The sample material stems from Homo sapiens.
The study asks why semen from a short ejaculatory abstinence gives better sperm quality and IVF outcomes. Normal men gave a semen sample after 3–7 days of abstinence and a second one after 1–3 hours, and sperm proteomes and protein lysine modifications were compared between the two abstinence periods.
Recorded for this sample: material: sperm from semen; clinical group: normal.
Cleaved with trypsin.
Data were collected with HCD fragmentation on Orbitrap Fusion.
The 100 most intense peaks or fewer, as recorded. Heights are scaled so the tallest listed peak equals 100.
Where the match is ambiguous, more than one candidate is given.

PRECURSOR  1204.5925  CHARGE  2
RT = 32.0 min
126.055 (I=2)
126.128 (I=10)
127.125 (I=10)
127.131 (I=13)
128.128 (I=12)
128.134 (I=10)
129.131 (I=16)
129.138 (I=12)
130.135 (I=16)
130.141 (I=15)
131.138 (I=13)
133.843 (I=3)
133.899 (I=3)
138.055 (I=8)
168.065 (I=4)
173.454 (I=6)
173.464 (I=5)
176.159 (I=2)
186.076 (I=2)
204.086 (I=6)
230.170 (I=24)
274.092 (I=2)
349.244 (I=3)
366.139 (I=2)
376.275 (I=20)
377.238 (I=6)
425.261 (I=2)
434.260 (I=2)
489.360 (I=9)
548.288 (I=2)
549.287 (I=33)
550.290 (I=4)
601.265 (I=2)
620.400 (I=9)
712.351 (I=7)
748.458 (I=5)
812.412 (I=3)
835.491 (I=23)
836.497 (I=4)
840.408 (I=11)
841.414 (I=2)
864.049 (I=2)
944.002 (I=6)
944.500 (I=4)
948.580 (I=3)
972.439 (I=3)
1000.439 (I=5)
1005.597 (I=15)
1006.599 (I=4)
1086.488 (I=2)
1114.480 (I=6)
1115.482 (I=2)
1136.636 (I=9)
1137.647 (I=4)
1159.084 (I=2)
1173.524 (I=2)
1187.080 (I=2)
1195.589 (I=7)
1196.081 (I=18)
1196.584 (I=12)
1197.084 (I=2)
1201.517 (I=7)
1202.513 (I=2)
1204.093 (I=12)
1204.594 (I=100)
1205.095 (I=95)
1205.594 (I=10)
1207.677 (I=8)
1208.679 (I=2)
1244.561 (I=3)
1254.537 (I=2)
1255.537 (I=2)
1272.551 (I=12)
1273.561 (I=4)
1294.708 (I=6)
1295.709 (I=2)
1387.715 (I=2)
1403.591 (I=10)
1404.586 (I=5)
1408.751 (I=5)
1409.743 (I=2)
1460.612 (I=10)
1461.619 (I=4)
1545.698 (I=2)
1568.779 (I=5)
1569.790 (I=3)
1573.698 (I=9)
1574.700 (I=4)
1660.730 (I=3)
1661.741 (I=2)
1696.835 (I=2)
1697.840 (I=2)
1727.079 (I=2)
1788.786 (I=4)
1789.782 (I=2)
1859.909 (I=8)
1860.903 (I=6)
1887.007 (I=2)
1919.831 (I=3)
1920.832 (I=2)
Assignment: [+229.1629]-FGDYQC[+57.0215]NSAMGISQMLK[+229.1629]
Estimated probability: 99%
Modifications: a TMT 6/10/11-plex tag on the N-terminus, carbamidomethylation on C6 and a TMT 6/10/11-plex tag on K17
Chemical formula: C98[13C]8H168N24[15N]2O31S3
Mass error: -1.5 ppm
Intensity explained: 90%
Protein match: Arginine--tRNA ligase, cytoplasmic (RARS1, P54136)
Position in protein: 110-126
Measured neutral mass: 2407.170 Da
Ion assignments: reporter = 126.13; reporter = 127.13; reporter = 127.13; reporter = 128.13; reporter = 128.13; reporter = 129.13; reporter = 129.14; reporter = 130.14; reporter = 130.14; reporter = 131.14; intact tag = 230.17; a1 = 349.24; y1 = 376.28; b1 = 377.24; b2 = 434.26; y2 = 489.36; b3 = 549.29; b3 13C = 550.29; y3 = 620.40; b4 = 712.35; y4 = 748.46; a5 = 812.41; y5 = 835.49; y5 13C = 836.50; b5 = 840.41; b5 13C = 841.41; y6 = 948.58; a6 = 972.44; b6 = 1000.44; y7 = 1005.60; y7 13C = 1006.60; a7 = 1086.49; b7 = 1114.48; b7 13C = 1115.48; y8 = 1136.64; y8 13C = 1137.65; a8 = 1173.52; p-H2O^2 = 1195.59; p-NH3^2 = 1196.08; p-NH3^2 13C = 1196.58; p-NH3^2 13C2 = 1197.08; b8 = 1201.52; b8 13C = 1202.51; p^2 = 1204.59; p^2 13C = 1205.10; p^2 13C2 = 1205.59; y9 = 1207.68; y9 13C = 1208.68; a9 = 1244.56; b9-H2O = 1254.54; b9-H2O 13C = 1255.54; b9 = 1272.55; b9 13C = 1273.56; y10 = 1294.71; y10 13C = 1295.71; b10 = 1403.59; b10 13C = 1404.59; y11 = 1408.75; y11 13C = 1409.74; b11 = 1460.61; b11 13C = 1461.62; a12 = 1545.70; y12 = 1568.78; y12 13C = 1569.79; b12 = 1573.70; b12 13C = 1574.70; b13 = 1660.73; b13 13C = 1661.74; y13 = 1696.84; y13 13C = 1697.84; b14 = 1788.79; b14 13C = 1789.78; y14 = 1859.91; y14 13C = 1860.90; b15 = 1919.83; b15 13C = 1920.83